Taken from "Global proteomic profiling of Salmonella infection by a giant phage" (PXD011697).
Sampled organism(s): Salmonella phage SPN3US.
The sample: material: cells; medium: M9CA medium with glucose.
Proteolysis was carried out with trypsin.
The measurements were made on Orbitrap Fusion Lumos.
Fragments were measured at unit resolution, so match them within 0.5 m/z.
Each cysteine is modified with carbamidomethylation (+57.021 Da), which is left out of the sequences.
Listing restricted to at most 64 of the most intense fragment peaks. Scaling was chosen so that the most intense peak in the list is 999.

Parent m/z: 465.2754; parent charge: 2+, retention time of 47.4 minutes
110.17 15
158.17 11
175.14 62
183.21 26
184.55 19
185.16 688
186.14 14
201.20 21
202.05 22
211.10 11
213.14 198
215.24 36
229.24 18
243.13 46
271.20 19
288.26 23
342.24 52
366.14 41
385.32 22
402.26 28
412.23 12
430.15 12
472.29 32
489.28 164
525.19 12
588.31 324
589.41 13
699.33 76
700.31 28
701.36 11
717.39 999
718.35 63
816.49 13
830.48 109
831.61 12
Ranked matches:
- VIEVSNLR (confidence 99%)
Mods: none
Formula: C40H72N12O13
Precursor error: +2.2 ppm
Matched intensity: 88%
Cleavages seen: 7 of 7
Measured neutral mass: 928.536 Da
Marked peaks: y1 = 175.14; a2 = 185.16; b2 = 213.14; y2 = 288.26; b3 = 342.24; y3-NH3 = 385.32; y3 = 402.26; y4-NH3 = 472.29; y4 = 489.28; y5 = 588.31; y5 isotope = 589.41; y6-H2O = 699.33; y6 = 717.39; y6 isotope = 718.35; y7 = 830.48; y7 isotope = 831.61